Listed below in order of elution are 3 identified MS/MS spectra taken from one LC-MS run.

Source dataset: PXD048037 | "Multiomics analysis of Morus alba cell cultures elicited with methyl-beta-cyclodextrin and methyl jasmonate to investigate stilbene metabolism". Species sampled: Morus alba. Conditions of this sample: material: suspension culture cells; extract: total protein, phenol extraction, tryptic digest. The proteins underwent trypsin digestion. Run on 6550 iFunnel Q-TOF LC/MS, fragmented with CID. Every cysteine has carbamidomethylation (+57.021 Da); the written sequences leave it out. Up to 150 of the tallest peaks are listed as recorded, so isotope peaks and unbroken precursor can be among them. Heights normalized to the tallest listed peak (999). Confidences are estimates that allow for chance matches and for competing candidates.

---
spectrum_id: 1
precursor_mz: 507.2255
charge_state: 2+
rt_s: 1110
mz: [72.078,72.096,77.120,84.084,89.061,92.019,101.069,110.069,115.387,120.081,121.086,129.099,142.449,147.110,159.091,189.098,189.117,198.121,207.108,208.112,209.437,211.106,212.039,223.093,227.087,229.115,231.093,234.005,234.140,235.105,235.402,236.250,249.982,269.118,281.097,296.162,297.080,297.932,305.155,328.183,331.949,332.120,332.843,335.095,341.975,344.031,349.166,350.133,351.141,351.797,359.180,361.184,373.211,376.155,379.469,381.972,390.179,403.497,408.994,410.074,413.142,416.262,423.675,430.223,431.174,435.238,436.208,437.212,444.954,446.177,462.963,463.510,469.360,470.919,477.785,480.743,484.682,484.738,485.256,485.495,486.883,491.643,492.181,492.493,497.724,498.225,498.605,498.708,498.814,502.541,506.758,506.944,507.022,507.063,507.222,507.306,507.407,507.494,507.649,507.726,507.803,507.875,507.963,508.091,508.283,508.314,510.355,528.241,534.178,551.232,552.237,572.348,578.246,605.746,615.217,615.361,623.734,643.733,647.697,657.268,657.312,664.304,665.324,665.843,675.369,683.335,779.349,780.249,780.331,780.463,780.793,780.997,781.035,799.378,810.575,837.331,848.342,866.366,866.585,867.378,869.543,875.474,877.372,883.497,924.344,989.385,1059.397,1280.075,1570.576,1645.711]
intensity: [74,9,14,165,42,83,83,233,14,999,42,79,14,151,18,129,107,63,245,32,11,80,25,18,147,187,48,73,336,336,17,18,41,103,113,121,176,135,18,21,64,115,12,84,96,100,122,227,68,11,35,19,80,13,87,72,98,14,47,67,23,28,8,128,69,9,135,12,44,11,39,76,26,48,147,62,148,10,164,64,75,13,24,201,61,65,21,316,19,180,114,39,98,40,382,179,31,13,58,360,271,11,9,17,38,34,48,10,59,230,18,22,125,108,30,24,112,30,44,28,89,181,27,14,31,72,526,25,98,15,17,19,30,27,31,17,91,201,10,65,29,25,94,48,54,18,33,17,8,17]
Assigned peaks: 120.081 imm F | 779.349 y(7) | 507.222 parent^2+ | 235.105 b(2) | 234.140 y(2) | 498.708 parent-NH3^2+ | 551.232 y(5) | 350.133 b(3) | 866.366 y(8) | 664.304 y(6) | 147.110 y(1) | 436.208 y(4) | 578.246 b(5) | 349.166 y(3) | 332.120 b(3)-H2O | 390.179 y(7)^2+ | 431.174 int(SDLD) | 498.225 parent-H2O^2+ | 121.086 imm F isotope | 552.237 y(5) isotope | 437.212 y(4) isotope
Top hit: FSDLDSDSK (very high)
Mods: none; Intensity explained: 37%; Protein: ER membrane protein complex subunit 10 (L484_005580, W9S3W5); Location: 65-73

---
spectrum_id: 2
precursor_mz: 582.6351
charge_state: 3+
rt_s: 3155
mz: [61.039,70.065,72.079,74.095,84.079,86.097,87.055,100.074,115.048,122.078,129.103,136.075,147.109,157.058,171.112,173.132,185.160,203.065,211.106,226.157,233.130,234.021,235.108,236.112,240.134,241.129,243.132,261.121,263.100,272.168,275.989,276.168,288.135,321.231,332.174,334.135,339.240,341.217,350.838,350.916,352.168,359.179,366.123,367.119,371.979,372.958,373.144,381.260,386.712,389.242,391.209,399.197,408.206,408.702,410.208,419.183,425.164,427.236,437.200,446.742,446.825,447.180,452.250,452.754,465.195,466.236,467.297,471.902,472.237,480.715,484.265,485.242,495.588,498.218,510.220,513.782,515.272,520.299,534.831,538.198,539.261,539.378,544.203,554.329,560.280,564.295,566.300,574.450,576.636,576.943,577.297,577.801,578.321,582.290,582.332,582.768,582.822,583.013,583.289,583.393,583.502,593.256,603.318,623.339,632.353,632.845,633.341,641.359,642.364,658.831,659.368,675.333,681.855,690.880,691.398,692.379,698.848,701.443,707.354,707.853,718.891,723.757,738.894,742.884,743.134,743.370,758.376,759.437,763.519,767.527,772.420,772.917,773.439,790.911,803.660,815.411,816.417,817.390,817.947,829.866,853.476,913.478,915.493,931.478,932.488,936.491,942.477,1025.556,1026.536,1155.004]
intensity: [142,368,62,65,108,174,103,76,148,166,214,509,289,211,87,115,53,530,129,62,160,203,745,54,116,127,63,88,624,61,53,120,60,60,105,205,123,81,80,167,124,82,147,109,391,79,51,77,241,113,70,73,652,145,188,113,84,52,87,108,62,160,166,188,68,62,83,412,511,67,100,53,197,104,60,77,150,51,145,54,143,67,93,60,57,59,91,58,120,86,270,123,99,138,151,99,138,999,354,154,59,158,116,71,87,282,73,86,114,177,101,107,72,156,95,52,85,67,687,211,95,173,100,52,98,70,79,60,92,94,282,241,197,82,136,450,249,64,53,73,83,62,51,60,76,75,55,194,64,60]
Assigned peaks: 408.206 y(7)^2+ | 203.065 b(2) | 136.075 imm Y | 815.411 y(7) | 70.065 imm P | 632.845 y(11)-NH3^2+ | 772.420 y(13)^2+ | 816.417 y(7) isotope | 772.917 y(13)^2+ isotope | 129.103 y(1)-H2O | 1025.556 y(9) | 86.097 imm L/I | 447.180 b(4)-H2O | 593.256 b(5) | 690.880 y(12)^2+ | 366.123 b(3) | 352.168 b(6)-H2O^2+ | 339.240 int(KPI) | 576.636 parent-H2O^3+ | 389.242 y(3) | 437.200 a(4) | 632.353 y(11)-H2O^2+ | 641.359 y(11)^2+ | 467.297 int(QKPI) | 399.197 y(7)-H2O^2+ | 633.341 y(11)-NH3^2+ isotope | 465.195 b(4) | 913.478 b(8)-H2O | 72.079 imm V | 931.478 b(8)
Top hit: SDYVQKPIPDDVLEK (very high)
Mods: none; Intensity explained: 27%; Protein: DA protein (A0A6C0TJ96); Location: 384-398

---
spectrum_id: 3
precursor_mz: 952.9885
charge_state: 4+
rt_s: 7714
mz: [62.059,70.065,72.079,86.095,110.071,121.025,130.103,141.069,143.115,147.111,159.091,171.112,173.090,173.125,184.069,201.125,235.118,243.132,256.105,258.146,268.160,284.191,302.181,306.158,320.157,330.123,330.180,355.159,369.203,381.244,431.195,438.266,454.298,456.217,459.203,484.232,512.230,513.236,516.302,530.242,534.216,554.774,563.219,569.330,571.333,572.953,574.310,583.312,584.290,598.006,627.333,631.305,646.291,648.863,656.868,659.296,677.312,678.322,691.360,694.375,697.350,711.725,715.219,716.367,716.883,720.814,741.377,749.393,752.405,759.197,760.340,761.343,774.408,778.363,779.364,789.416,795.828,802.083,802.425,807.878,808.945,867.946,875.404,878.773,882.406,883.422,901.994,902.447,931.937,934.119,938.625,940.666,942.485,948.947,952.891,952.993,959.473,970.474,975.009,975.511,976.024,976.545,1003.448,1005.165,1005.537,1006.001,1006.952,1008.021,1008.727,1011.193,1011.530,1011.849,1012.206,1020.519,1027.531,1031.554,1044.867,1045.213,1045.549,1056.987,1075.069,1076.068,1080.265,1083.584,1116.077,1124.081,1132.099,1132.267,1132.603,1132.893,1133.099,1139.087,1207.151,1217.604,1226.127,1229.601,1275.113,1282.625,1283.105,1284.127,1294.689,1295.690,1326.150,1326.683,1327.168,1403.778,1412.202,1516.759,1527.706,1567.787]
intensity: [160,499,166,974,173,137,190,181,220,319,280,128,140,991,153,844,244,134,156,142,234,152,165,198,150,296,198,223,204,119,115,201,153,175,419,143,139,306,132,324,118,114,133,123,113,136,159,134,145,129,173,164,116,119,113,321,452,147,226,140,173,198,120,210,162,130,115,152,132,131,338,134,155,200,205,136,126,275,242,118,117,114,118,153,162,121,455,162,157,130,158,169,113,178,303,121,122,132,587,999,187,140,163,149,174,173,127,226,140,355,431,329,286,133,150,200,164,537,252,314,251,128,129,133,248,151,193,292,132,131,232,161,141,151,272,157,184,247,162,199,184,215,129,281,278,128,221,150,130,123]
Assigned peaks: 975.511 y(18)^2+ isotope | 173.125 a(2) | 86.095 imm L/I | 201.125 b(2) | 975.009 y(18)^2+ | 70.065 imm P | 677.312 b(6) | 1011.530 y(28)^3+ isotope | 459.203 b(4) | 1011.193 y(28)^3+ | 760.340 b(7)-H2O | 530.242 b(5) | 659.296 b(6)-H2O | 147.111 y(1) | 159.091 imm W | 1075.069 y(20)^2+ | 1282.625 y(23)^2+ | 1133.099 y(21)^2+ 2nd isotope | 1412.202 b(26)^2+ | 1295.690 y(13) isotope | 716.367 y(14)^2+ | 778.363 b(7) | 1031.554 y(19)^2+ | 1132.099 y(21)^2+ | 1294.689 y(13) | 110.071 imm H | 72.079 imm V | 1044.867 y(29)^3+ | 574.310 y(5) | 320.157 int(AFT) | 512.230 b(5)-H2O | 761.343 b(7)-H2O isotope | 1083.584 y(10) | 970.474 b(9)-H2O | 1132.603 y(21)^2+ isotope | 1326.150 y(24)^2+ | 381.244 int(PIGI) | 875.404 b(8)
Top hit: SLEEAFTPIGISDWNSIFWIAHPGGPAILDQVEAK (high)
Mods: none; Intensity explained: 38%; Protein: Chalcone synthase 4 (CHS4, A0A1B2LQS3); Location: 285-319